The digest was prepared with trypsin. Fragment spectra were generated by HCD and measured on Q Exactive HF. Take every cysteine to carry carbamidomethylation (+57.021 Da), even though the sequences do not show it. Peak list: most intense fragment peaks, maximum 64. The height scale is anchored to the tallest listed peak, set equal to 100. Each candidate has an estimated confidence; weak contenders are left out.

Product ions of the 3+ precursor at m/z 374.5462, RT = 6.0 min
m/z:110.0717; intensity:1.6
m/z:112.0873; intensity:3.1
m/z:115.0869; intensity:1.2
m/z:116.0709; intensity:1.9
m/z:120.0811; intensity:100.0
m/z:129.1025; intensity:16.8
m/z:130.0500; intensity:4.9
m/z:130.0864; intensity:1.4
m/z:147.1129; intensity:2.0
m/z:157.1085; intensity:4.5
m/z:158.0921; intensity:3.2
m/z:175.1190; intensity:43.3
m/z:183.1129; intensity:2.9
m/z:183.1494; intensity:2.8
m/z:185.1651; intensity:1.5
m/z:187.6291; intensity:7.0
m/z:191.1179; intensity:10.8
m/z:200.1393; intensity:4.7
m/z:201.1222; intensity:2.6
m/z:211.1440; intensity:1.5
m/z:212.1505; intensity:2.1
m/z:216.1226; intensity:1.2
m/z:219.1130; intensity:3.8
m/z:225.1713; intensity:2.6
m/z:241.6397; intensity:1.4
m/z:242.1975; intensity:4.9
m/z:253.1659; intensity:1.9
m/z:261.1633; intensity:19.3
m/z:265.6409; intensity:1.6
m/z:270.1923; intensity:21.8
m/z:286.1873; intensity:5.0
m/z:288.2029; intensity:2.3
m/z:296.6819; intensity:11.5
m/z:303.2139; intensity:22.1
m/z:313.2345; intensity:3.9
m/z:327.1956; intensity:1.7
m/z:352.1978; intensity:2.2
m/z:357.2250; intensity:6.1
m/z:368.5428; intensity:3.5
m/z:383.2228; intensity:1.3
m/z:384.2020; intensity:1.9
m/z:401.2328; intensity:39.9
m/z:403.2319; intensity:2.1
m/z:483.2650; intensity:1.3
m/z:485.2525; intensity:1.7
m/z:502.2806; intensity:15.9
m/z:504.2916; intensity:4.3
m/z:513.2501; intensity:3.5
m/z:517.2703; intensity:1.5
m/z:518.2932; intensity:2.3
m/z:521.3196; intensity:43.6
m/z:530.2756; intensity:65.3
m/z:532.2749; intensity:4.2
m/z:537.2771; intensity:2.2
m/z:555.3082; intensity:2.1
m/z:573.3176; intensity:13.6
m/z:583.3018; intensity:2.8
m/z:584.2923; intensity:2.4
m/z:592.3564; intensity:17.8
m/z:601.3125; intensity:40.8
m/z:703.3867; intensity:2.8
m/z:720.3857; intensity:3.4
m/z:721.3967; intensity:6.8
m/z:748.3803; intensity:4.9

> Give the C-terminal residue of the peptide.
Residue: lysine (K).

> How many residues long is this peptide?
Its length is 9 residues.

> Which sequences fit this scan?
QMLLDFARK
P(correct): 90%

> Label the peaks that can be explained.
{"112.0873": "Imm-R-17", "120.0811": "Imm-F", "129.1025": "y1-18", "130.0864": "y1-17", "147.1129": "y1", "187.6291": "y3^2+", "191.1179": "internal FA-28", "219.1130": "internal FA", "261.1633": "y4^2+", "286.1873": "y2-17", "303.2139": "y2", "357.2250": "y3-17", "368.5428": "precursor-18^3+", "504.2916": "y4-17", "521.3196": "y4"}